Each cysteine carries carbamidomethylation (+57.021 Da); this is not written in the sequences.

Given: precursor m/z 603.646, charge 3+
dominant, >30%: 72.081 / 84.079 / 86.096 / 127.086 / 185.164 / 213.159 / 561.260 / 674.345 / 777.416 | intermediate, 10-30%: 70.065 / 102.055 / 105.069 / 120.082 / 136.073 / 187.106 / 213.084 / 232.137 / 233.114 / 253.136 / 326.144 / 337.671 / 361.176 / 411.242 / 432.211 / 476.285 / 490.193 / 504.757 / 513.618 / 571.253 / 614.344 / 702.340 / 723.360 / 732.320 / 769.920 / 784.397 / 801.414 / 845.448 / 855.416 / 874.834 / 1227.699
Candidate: VLSGMDVVYK[+43.0058]IEAEGR
Confidence in the match: high, 90%
Modifications: carbamylation on K10; Molecular formula: C78H129N21O26S; Calculated mass: 1807.9138 Da; Intensity explained: 58%; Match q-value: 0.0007; Source protein: Peptidyl-prolyl cis-trans isomerase (L484_022005, W9RP45); Residues: 170-185; Precursor neutral mass: 1807.916 Da
Labelled peaks:
72.081: imm(V)
86.096: imm(L/I)
102.055: imm(E)
136.073: imm(Y)
185.164: a2
213.159: b2
232.137: y2
337.671: y6^2
361.176: y3
504.757: y8^2
561.260: y5
674.345: y6
702.340: b7
801.414: b8
845.448: y7
855.416: y15^2

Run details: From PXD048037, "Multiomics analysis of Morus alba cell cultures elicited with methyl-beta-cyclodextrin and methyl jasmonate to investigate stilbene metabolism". Species: Morus alba. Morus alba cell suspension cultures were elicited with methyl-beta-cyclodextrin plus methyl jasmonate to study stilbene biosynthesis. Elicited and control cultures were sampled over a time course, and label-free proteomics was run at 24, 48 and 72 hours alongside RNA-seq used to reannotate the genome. The enzyme used for digestion was trypsin. These are CID spectra acquired on 6550 iFunnel Q-TOF LC/MS.